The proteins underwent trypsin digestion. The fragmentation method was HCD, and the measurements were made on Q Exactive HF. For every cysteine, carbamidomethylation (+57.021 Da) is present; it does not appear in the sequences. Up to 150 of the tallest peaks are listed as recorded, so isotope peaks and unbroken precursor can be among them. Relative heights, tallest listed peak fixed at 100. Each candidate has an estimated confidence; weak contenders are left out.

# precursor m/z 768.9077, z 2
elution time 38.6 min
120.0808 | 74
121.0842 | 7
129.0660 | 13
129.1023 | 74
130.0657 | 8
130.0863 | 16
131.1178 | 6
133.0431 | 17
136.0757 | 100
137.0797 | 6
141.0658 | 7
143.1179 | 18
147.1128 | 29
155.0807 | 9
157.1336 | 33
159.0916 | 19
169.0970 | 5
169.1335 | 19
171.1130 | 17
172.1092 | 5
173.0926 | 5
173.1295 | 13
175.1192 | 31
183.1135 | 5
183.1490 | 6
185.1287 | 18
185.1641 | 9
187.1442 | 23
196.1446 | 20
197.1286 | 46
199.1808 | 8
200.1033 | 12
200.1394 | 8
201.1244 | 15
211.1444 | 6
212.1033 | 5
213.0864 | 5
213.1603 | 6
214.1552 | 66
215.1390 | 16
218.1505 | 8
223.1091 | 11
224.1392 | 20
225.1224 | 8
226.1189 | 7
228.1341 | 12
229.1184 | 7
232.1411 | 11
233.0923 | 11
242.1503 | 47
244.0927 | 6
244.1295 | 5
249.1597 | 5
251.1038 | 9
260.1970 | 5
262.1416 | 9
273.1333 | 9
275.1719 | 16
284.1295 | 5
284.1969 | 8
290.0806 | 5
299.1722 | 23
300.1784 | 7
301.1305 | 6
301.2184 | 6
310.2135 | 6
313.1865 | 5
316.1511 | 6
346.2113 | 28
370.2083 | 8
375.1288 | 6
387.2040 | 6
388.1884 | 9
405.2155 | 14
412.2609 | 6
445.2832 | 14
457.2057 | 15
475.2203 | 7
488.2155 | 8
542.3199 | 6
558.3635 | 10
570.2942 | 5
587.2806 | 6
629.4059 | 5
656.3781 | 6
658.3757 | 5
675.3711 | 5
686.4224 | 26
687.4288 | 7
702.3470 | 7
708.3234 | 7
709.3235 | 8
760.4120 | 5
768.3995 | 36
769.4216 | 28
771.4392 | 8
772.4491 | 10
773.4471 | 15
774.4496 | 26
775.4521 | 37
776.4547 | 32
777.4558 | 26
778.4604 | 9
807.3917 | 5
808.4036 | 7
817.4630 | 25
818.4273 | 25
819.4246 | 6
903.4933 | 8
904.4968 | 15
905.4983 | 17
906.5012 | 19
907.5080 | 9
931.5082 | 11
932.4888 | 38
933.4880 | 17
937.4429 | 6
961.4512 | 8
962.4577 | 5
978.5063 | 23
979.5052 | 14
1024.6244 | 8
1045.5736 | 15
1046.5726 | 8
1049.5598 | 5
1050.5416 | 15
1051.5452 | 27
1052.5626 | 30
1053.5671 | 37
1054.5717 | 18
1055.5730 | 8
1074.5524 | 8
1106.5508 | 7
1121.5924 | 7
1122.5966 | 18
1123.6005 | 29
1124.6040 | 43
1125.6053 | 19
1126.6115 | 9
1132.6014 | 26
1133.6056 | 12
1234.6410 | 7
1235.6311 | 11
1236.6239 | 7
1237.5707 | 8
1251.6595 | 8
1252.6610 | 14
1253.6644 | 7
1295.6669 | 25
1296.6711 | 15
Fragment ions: 147.1128 -> y1 | 218.1505 -> y2 | 275.1719 -> y3 | 346.2113 -> y4 | 445.2832 -> y5 | 558.3635 -> y6 | 629.4059 -> y7 | 686.4224 -> y8 | 817.4630 -> y9 | 932.4888 -> y10 | 1045.5736 -> y11 | 1132.6014 -> y12 | 1295.6669 -> y13 | 242.1503 -> b2 | 405.2155 -> b3 | 129.1023 -> y1-H2O | 130.0863 -> y1-NH3 | 200.1394 -> y2-H2O | 201.1244 -> y2-NH3 | 224.1392 -> b2-H2O | 225.1224 -> b2-NH3 | 387.2040 -> b3-H2O | 388.1884 -> b3-NH3 | 475.2203 -> b4-NH3 | 702.3470 -> b6-H2O | 961.4512 -> b9-H2O | 214.1552 -> a2 | 200.1033 -> int. AGA | 228.1341 -> int. VAG | 284.1969 -> int. ALV | 299.1722 -> int. VAGA | 316.1511 -> int. SLD | 136.0757 -> imm(Y) | 137.0797 -> imm(Y) isotope | 300.1784 -> int. VAGA isotope | 687.4288 -> y8 isotope | 933.4880 -> y10 isotope | 962.4577 -> b9-H2O isotope | 1046.5726 -> y11 isotope | 1133.6056 -> y12 isotope | 1296.6711 -> y13 isotope
Peptide: QLYSLDMGALVAGAK
Certainty: 0.99
Alternative assignments: none in contention
Calculated mass: 1535.8018 Da | Bonds covered: 13 of 14 | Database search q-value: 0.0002